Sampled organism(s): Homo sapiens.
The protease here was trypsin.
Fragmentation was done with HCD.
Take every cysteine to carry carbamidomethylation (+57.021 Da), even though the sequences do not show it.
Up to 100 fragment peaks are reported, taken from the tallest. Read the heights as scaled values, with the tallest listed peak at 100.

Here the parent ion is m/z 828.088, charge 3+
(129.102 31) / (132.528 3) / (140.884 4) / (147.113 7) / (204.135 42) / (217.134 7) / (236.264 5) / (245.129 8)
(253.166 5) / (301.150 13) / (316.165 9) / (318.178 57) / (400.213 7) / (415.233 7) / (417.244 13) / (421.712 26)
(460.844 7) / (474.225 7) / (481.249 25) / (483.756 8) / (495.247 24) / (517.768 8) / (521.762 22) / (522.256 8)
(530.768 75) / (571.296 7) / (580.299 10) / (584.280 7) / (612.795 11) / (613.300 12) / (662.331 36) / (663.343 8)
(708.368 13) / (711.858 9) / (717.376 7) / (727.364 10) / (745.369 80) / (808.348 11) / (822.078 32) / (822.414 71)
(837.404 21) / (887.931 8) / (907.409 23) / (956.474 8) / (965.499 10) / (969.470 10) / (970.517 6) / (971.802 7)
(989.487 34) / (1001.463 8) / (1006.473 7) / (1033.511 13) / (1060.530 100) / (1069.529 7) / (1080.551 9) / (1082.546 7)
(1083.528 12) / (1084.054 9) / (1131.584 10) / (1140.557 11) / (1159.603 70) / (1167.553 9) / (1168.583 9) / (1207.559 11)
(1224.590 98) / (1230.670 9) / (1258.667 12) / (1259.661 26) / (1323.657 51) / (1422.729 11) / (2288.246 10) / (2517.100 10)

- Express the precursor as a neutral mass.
  That works out to 2481.242 Da: (m/z − 1.00728) × 3.

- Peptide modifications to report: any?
  Nope.

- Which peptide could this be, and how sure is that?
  {"IRQESMPFAVVGSDKEYQVNGK": "99%"}

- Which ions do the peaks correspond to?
  1060.530: b9
1224.590: y11
745.369: b6
530.768: b9^2
822.414: precursor-NH3^3
1159.603: b10
318.178: y3
1323.657: y12
204.135: y2
662.331: y12^2
989.487: b8
822.078: precursor-H2O^3
129.102: y1-H2O
421.712: b7^2
495.247: b8^2
521.762: b9-H2O^2
837.404: y7
708.368: y6
301.150: y3-NH3
1033.511: b18^2
417.244: y4
613.300: y11^2 13C
1258.667: b11
1207.559: y11-NH3
612.795: y11^2
1422.729: y13
580.299: b10^2
965.499: y8
727.364: b6-H2O
969.470: b17^2
1080.551: y9
1230.670: a11
1168.583: b21^2
711.858: y13^2
1167.553: y10
316.165: int. PFA
522.256: b9-NH3^2
887.931: b16^2
245.129: int. PF
400.213: y4-NH3
584.280: y10^2
147.113: y1
571.296: b10-H2O^2
217.134: int. PF-CO
415.233: int. PFAV
717.376: a6
253.166: b2-NH3